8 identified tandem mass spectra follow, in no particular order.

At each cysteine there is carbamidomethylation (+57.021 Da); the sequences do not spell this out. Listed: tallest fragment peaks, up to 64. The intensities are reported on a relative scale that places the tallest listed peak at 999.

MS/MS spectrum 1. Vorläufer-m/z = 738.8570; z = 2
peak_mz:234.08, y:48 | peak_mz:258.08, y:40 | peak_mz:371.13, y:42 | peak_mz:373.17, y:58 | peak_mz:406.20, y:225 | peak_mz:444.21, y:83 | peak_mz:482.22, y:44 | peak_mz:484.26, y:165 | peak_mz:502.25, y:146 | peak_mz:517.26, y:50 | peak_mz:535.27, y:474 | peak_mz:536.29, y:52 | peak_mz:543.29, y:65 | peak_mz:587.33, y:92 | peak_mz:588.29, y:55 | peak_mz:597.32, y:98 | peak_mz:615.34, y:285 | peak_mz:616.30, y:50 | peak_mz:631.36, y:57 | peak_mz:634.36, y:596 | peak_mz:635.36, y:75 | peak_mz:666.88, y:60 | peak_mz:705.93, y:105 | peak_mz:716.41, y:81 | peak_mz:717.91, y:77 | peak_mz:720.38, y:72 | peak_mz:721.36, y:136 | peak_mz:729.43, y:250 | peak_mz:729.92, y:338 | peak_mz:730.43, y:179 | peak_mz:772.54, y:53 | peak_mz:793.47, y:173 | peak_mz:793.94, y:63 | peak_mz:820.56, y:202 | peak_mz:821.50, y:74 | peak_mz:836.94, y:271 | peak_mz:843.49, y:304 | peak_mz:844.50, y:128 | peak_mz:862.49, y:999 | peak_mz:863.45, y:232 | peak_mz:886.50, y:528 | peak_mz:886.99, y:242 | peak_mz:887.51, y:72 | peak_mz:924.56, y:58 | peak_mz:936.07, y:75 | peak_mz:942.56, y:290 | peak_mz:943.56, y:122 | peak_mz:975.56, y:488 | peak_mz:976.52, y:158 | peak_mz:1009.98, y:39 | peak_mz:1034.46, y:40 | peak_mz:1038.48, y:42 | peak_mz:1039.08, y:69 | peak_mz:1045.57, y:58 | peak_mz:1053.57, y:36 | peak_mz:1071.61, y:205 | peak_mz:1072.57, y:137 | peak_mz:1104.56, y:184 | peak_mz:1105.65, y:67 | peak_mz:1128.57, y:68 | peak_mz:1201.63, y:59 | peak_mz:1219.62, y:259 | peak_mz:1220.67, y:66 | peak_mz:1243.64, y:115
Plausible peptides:
  SGIDEIEVVEGDSK, secure
Backbone bonds with an ion: 10 of 13
Stretches of unproven order: S1-G2, E7-V8, S13-K14
Interpreted peaks: y(2) (234.08) | y(4) (406.20) | y(5) (535.27) | y(6) (634.36) | y(8) (862.49) | y(9) (975.56) | y(10) (1104.56) | y(11) (1219.62) | y(12)(2+) (666.88) | b(3) (258.08) | b(4) (373.17) | b(5) (502.25) | b(6) (615.34) | b(8) (843.49) | b(9) (942.56) | b(10) (1071.61) | b(11) (1128.57) | b(12) (1243.64) | y(5)-H2O (517.26) | y(11)-H2O (1201.63) | b(5)-H2O (484.26) | b(6)-H2O (597.32) | b(9)-H2O (924.56) | b(10)-H2O (1053.57) | a(6) (587.33) | y(7)-NH3 or a(7) (716.41) | p-H2O(2+) (729.92) | y(5) 13C (536.29) | y(6) 13C (635.36) | b(8) 13C (844.50) | y(8) 13C (863.45) | b(9) 13C (943.56) | y(9) 13C (976.52) | b(10) 13C (1072.57) | y(10) 13C (1105.65) | y(11) 13C (1220.67)

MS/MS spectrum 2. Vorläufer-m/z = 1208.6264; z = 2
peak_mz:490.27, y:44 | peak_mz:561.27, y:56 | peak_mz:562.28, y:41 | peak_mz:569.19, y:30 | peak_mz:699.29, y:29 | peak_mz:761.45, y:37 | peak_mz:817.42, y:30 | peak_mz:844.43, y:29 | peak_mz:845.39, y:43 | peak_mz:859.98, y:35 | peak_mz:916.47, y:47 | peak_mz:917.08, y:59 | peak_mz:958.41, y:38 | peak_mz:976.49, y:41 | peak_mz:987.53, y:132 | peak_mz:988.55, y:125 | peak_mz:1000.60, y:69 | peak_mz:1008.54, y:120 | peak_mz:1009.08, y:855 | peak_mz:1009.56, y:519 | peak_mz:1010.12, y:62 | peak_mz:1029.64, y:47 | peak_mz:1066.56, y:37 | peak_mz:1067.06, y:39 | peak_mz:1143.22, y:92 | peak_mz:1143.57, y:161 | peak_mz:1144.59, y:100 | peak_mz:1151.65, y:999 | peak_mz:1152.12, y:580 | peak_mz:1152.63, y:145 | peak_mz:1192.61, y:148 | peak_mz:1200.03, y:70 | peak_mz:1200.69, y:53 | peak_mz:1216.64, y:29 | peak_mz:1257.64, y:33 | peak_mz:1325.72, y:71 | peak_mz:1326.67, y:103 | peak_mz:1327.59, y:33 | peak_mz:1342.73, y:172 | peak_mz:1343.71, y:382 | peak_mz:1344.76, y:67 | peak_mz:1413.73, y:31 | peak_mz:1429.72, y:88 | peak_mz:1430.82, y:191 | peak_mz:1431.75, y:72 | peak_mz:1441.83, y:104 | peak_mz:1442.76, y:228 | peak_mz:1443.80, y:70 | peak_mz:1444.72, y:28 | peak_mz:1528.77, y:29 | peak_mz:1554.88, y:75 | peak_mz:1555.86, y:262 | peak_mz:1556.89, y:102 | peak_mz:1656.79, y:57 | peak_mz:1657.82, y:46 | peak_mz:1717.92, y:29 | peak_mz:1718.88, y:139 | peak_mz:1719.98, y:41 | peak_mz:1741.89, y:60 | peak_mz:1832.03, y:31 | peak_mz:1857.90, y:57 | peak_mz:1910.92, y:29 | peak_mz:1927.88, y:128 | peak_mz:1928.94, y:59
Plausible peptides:
  DGLDGQLYLVQARPETVASQQK, probable
Backbone bonds with an ion: 10 of 21
Stretches of unproven order: D1-D4, G5-L7, Q11-A12, P14-E15, T16-V17, S19-K22
Interpreted peaks: y(4) (490.27) | y(5) (561.27) | y(7) (761.45) | y(9) (987.53) | y(10) (1143.57) | y(12) (1342.73) | y(13) (1441.83) | y(14) (1554.88) | y(15) (1717.92) | y(18)(2+) (1008.54) | b(7) (699.29) | b(13) (1429.72) | y(12)-NH3 (1325.72) | b(6)-NH3 (569.19) | b(8)-H2O (844.43) | b(8)-NH3 (845.39) | b(9)-NH3 (958.41) | y(10) 13C (1144.59)

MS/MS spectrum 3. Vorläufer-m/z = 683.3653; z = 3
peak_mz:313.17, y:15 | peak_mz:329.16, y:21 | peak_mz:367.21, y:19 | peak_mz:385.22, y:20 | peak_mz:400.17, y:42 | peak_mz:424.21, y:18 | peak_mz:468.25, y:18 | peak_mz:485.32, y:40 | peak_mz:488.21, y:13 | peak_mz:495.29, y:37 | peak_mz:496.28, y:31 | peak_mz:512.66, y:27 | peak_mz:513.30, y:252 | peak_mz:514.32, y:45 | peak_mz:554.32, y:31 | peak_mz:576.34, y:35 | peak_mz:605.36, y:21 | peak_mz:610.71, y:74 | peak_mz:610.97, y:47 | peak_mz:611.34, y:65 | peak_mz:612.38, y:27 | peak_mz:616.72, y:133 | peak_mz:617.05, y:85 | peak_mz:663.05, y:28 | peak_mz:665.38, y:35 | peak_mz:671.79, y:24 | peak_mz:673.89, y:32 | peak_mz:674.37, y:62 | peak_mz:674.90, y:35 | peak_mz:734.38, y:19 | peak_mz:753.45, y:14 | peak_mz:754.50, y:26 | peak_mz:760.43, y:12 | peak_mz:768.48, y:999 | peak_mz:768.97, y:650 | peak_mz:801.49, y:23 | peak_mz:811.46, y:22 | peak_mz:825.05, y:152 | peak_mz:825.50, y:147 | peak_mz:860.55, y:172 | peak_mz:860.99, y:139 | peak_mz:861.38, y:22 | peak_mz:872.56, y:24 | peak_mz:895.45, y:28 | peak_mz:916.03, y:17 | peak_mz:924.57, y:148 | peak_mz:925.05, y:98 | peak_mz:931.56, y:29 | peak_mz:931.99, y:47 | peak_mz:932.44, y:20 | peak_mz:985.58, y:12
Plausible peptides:
  AEQALPATDPYRAYLQLK, probable
Backbone bonds with an ion: 5 of 17
Protein's organism: Acidithiobacillus caldus
Stretches of unproven order: A1-E2, P6-D9, P10-K18
Interpreted peaks: y(9)(2+) (576.34) | y(13)(2+) (768.48) | y(14)(2+) (825.05) | y(15)(2+) (860.55) | y(16)(2+) (924.57) | y(16)(3+) (616.72) | b(3) (329.16) | b(4) (400.17) | b(5) (513.30) | b(5)-H2O (495.29) | b(5) 13C (514.32)

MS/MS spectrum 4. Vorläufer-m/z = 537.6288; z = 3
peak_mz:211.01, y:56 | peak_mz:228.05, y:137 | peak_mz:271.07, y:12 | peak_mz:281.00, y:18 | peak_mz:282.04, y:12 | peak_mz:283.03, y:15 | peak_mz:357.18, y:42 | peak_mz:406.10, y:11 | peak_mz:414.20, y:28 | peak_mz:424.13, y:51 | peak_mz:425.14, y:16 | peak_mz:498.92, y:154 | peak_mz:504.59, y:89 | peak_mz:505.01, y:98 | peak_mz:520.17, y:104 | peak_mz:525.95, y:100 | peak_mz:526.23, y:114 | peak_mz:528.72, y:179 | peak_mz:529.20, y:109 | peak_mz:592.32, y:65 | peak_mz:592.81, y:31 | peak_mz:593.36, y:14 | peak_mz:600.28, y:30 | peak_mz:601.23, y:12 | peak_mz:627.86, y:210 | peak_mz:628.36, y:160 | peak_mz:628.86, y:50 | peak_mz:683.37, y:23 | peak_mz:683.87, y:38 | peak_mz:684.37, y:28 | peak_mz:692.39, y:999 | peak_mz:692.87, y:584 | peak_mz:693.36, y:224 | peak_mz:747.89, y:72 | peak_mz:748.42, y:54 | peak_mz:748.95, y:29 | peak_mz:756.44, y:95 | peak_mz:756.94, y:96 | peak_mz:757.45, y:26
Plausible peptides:
  VQEAQANNSRRPIK, probable
Backbone bonds with an ion: 5 of 13
Protein's organism: Acidithiobacillus caldus
Stretches of unproven order: E3-A4, A6-N8, S9-K14
Interpreted peaks: y(6) (756.44) | y(9)(2+) (528.72) | y(10)(2+) (592.32) | y(12)(2+) (692.39) | y(13)(3+) (504.59) | b(2) (228.05) | y(12)-H2O(2+) (683.37) | b(2)-NH3 (211.01) | y(11)(2+) or b(11)(2+) (627.86)

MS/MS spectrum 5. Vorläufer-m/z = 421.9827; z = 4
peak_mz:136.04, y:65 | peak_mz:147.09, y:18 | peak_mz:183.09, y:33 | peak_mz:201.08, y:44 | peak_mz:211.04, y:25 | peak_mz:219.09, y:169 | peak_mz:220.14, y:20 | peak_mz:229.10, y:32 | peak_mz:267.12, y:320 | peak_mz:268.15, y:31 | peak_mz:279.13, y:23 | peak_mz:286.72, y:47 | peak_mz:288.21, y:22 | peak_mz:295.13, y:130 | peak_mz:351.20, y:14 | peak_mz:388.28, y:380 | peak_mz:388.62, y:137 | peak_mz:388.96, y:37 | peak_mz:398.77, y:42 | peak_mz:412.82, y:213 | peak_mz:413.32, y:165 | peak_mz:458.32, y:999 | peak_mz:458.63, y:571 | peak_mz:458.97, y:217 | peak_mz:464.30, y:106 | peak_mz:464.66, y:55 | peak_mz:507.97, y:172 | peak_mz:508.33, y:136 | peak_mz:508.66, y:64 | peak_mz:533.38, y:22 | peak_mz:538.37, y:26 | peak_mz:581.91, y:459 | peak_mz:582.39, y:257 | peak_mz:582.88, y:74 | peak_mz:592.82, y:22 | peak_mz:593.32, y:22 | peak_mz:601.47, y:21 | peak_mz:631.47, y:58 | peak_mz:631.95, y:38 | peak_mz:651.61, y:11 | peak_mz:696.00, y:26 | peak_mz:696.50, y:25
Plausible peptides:
  YMEVPGHVAEAIIKK, secure
Backbone bonds with an ion: 7 of 14
Protein's organism: Acidithiobacillus caldus
Stretches of unproven order: Y1-M2, G6-A11, I13-K14
Interpreted peaks: y(1) (147.09) | y(3) (388.28) | y(10)(2+) (533.38) | y(11)(2+) (581.91) | y(12)(2+) (631.47) | y(13)(2+) (696.00) | y(13)(3+) (464.30) | b(2) (295.13) | b(11)(2+) (592.82) | a(2) (267.12)

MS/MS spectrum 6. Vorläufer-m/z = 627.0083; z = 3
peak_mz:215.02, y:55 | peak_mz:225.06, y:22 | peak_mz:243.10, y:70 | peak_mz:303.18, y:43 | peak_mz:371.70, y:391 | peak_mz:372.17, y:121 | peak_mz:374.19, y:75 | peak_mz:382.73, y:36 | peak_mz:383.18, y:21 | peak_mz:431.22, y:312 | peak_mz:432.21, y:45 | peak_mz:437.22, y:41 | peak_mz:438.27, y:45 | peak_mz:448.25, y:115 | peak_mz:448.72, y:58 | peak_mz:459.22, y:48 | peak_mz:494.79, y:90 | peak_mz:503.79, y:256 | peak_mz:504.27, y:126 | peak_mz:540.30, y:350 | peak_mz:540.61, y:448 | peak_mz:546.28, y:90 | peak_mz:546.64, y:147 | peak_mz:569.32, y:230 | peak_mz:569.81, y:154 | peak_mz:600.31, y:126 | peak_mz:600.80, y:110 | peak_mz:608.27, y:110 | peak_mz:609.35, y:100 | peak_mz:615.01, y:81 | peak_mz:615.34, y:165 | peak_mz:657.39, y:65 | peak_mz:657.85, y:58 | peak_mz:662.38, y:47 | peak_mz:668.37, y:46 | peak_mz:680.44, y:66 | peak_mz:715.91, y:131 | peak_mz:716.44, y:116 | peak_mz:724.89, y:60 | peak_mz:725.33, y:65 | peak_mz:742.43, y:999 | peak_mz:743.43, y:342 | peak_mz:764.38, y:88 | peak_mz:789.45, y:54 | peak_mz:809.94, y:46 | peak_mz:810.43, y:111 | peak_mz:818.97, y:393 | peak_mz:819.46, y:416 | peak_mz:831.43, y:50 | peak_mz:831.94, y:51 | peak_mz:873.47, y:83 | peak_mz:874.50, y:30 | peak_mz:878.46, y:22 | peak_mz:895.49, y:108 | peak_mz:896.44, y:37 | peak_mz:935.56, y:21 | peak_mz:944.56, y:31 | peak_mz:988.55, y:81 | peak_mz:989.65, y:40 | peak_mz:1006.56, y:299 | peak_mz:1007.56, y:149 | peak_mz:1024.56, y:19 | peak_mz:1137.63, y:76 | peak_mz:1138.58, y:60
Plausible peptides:
  EIPLLNPSAAMPTLGAAGR, secure
Backbone bonds with an ion: 10 of 18
Protein's organism: Acidithiobacillus caldus
Stretches of unproven order: E1-I2, P3-L5, P7-A9, P12-T13, A17-R19
Interpreted peaks: y(3) (303.18) | y(4) (374.19) | y(5) (431.22) | y(8) (742.43) | y(8)(2+) (371.70) | y(9) (873.47) | y(9)(2+) (437.22) | y(10) (944.56) | y(13)(2+) (600.31) | y(14)(2+) (657.39) | y(17)(2+) (818.97) | b(2) (243.10) | b(6) (680.44) | b(9) (935.56) | b(10) (1006.56) | b(10)(2+) (503.79) | b(11) (1137.63) | b(11)(2+) (569.32) | b(13)(2+) (668.37) | b(14)(2+) (724.89) | b(2)-H2O (225.06) | b(6)-H2O (662.38) | b(9)-H2O(2+) (459.22) | b(10)-H2O (988.55) | b(10)-H2O(2+) (494.79) | b(14)-H2O(2+) (715.91) | y(5) 13C (432.21) | y(8) 13C (743.43) | y(9) 13C (874.50) | b(10)-H2O 13C (989.65) | b(10) 13C (1007.56) | b(11) 13C (1138.58)

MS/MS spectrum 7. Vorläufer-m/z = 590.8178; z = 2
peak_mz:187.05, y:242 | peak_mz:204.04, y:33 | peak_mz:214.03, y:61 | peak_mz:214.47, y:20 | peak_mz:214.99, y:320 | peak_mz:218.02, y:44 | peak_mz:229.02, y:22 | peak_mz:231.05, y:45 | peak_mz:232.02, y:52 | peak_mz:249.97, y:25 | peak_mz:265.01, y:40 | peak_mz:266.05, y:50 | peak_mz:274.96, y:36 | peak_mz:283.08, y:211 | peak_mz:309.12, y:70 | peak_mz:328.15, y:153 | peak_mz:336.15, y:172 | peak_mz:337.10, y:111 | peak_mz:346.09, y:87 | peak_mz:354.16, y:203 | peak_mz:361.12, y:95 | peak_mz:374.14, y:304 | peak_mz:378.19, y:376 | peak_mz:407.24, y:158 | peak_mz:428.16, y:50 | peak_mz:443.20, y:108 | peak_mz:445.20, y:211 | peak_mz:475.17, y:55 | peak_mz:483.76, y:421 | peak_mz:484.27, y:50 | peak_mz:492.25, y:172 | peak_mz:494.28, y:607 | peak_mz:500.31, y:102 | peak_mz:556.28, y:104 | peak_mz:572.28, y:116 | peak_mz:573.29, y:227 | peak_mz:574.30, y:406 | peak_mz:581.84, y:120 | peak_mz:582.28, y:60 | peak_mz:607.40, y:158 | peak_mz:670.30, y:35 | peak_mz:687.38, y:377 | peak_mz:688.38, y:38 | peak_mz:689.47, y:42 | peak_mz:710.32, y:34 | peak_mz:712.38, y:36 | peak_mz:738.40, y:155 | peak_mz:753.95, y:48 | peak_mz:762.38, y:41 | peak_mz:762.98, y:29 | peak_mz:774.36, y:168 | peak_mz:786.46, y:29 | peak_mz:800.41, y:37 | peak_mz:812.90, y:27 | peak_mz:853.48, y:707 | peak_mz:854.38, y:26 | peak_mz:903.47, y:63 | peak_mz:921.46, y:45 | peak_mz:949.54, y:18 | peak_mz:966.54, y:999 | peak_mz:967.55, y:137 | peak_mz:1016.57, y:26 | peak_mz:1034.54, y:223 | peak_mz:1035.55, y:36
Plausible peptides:
  DVIDMLSFLK, secure
Backbone bonds with an ion: 8 of 9
Stretches of unproven order: D1-V2
Interpreted peaks: y(3) (407.24) | y(4) (494.28) | y(5) (607.40) | y(6) (738.40) | y(7) (853.48) | y(8) (966.54) | y(8)(2+) (483.76) | b(2) (214.99) | b(3) (328.15) | b(4) (443.20) | b(5) (574.30) | b(6) (687.38) | b(7) (774.36) | b(8) (921.46) | b(9) (1034.54) | y(8)-NH3 (949.54) | b(5)-H2O (556.28) | b(8)-H2O (903.47) | b(9)-H2O (1016.57) | a(2) (187.05) | p-H2O(2+) (581.84) | b(6) 13C (688.38) | y(7) 13C (854.38) | y(8) 13C (967.55) | b(9) 13C (1035.55)

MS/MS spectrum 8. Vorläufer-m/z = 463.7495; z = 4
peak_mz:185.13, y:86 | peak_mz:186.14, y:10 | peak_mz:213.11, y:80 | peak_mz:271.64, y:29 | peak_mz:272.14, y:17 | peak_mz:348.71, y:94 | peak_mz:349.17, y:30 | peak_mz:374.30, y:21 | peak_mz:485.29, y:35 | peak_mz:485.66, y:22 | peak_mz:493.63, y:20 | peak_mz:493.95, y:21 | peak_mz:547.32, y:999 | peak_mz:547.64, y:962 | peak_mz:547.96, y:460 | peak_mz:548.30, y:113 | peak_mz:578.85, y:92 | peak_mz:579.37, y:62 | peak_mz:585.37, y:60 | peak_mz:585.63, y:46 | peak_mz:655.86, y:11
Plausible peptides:
  VLWTWHVPHPGPAGAAR, probable
Backbone bonds with an ion: 5 of 16
Protein's organism: Acidithiobacillus caldus
Stretches of unproven order: V1-L2, T4-H9, P10-G11, P12-A13, G14-R17
Interpreted peaks: y(4) (374.30) | y(6)(2+) (271.64) | y(8)(2+) (348.71) | y(14)(3+) (485.29) | y(15)(3+) (547.32) | b(2) (213.11) | b(9)(2+) (578.85) | a(2) (185.13)

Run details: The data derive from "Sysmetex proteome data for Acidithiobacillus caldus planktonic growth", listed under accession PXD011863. Species of origin: Acidithiobacillus caldus. Part of a biomining project studying planktonic and mineral-attached (biofilm) cells of acidophilic bacteria during chalcopyrite bioleaching, alone or in combinations and inoculation orders. This dataset holds proteomes of planktonic Acidithiobacillus caldus cells. The sample was digested using trypsin. Spectra were acquired on LTQ Orbitrap Elite. Low-resolution MS/MS; allow 0.5 m/z on fragment masses.